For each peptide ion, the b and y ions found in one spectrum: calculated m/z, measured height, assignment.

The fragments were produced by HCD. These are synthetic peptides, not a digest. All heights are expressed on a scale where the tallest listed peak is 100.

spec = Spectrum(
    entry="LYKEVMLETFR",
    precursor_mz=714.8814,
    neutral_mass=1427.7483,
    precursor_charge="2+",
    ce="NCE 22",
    peaks=[(175.119, 7.00, "y1"), (277.155, 11.00, "b2"), (405.250, 10.00, "b3"), (423.235, 6.00, "y3"), (534.292, 20.00, "b4"), (552.278, 13.00, "y4"), (576.808, 100.00, "y9(2+)"), (633.361, 18.99, "b5"), (658.339, 27.00, "y10(2+)"), (665.362, 18.01, "y5"), (764.401, 7.00, "b6"), (796.402, 31.01, "y6"), (895.471, 28.00, "y7"), (1024.513, 43.99, "y8"), (1152.608, 20.00, "y9")]
)

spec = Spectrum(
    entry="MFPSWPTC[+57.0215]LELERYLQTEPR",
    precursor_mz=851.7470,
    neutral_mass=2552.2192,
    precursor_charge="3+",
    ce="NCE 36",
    peaks=[(175.119, 14.00, "y1"), (272.172, 56.98, "y2"), (279.116, 9.00, "b2"), (502.262, 3.00, "y4"), (531.788, 3.00, "y8(2+)"), (630.321, 4.00, "y5"), (652.852, 4.00, "y10(2+)"), (717.373, 6.00, "y11(2+)"), (743.405, 4.00, "y6"), (773.915, 3.00, "y12(2+)"), (853.930, 11.00, "y13(2+)"), (904.454, 14.00, "y14(2+)"), (906.468, 5.00, "y7"), (952.980, 100.00, "y15(2+)"), (1046.020, 17.00, "y16(2+)"), (1089.536, 24.00, "y17(2+)"), (1138.062, 34.01, "y18(2+)")]
)

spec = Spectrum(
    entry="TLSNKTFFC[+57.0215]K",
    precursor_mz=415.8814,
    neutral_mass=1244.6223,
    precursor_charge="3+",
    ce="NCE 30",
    peaks=[(147.113, 37.01, "y1"), (215.139, 33.01, "b2"), (307.143, 85.01, "y2"), (415.715, 14.00, "y6(2+)"), (454.212, 64.01, "y3"), (472.737, 18.99, "y7(2+)"), (516.253, 98.00, "y8(2+)"), (572.795, 23.00, "y9(2+)"), (601.280, 66.99, "y4"), (702.328, 100.00, "y5"), (830.423, 38.99, "y6"), (944.466, 6.00, "y7"), (1031.498, 5.00, "y8")]
)

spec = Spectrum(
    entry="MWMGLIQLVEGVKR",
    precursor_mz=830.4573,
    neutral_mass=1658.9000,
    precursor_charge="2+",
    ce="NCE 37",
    peaks=[(175.119, 43.99, "y1"), (303.214, 13.00, "y2"), (318.127, 97.02, "b2"), (449.168, 8.00, "b3"), (459.304, 54.00, "y4"), (464.782, 4.00, "y8(2+)"), (506.189, 22.00, "b4"), (588.346, 31.01, "y5"), (619.273, 12.00, "b5"), (687.415, 45.00, "y6"), (800.499, 54.98, "y7"), (928.557, 100.00, "y8"), (1041.641, 99.02, "y9"), (1154.726, 22.00, "y10"), (1211.747, 99.02, "y11"), (1342.787, 83.01, "y12"), (1528.867, 5.00, "y13")]
)

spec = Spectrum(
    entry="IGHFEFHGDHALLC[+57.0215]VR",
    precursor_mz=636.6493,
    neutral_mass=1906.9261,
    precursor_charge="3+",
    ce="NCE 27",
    peaks=[(175.119, 8.86, "y1"), (308.172, 39.25, "b3"), (434.218, 6.33, "y3"), (434.745, 20.26, "y7(2+)"), (455.240, 10.13, "b4"), (492.258, 5.06, "y8(2+)"), (520.769, 12.65, "y9(2+)"), (547.302, 18.99, "y4"), (584.283, 7.59, "b5"), (624.781, 16.46, "b11(2+)"), (660.386, 32.91, "y5"), (662.833, 25.31, "y11(2+)"), (681.323, 7.59, "b12(2+)"), (727.354, 31.64, "y12(2+)"), (731.423, 26.58, "y6"), (737.865, 3.80, "b13(2+)"), (800.888, 100.00, "y13(2+)"), (869.418, 11.40, "y14(2+)"), (897.928, 17.72, "y15(2+)"), (983.509, 3.80, "y8")]
)